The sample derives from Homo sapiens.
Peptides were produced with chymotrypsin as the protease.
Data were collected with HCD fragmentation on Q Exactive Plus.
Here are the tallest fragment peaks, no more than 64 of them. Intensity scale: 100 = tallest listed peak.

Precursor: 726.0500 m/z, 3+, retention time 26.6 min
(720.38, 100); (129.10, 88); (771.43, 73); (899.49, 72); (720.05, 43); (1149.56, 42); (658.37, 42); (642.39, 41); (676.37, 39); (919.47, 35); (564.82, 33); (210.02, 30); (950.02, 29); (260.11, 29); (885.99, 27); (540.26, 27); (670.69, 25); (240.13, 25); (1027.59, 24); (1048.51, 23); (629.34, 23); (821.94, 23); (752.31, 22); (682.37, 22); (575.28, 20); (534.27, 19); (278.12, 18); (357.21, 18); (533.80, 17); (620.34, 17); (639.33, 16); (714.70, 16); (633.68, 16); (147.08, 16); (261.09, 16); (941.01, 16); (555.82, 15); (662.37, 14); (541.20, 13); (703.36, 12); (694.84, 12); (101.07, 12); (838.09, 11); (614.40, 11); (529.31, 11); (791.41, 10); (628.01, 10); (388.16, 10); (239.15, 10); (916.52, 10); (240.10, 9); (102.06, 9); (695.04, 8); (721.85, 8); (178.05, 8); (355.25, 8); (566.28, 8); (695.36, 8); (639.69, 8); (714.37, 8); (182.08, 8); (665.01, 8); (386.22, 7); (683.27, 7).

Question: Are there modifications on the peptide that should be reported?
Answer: No reportable modification.

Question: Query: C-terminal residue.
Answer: Methionine, i.e. M.

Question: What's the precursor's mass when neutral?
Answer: The value is 2175.128 Da, the product of (m/z − 1.00728) and 3.

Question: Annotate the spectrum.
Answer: 278.12 y2; 534.27 y4; 662.37 y5; 791.41 y6; 919.47 y8; 1048.51 y9; 1149.56 y10; 575.28 y10^2; 639.33 y11^2; 703.36 y12^2; 355.25 b3; 529.31 b5; 642.39 b6; 771.43 b7; 386.22 b7^2; 899.49 b8; 1027.59 b9; 564.82 b10^2; 629.34 b11^2; 821.94 b15^2; 885.99 b16^2; 950.02 b17^2; 260.11 y2-H2O; 261.09 y2-NH3; 388.16 y3-H2O; 566.28 y10-H2O^2; 694.84 y12-NH3^2; 239.15 b2-NH3; 555.82 b10-H2O^2; 620.34 b11-H2O^2; 941.01 b17-H2O^2; 614.40 a6; 720.05 precursor-H2O^3; 720.38 precursor-NH3^3; 101.07 Q immonium; 102.06 E immonium

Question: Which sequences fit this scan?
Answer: RVVSSIEQKTEGAEKKQQM [firm]

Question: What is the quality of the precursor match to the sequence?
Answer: Theoretical m/z = 726.0512, thus error = -1.7 ppm.

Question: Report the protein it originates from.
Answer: 14-3-3 protein zeta/delta (YWHAZ, P63104), residues 60 to 78.

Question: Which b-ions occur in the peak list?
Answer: b3, b5, b6, b7, b8, b9, b10, b11, b15, b16 and b17.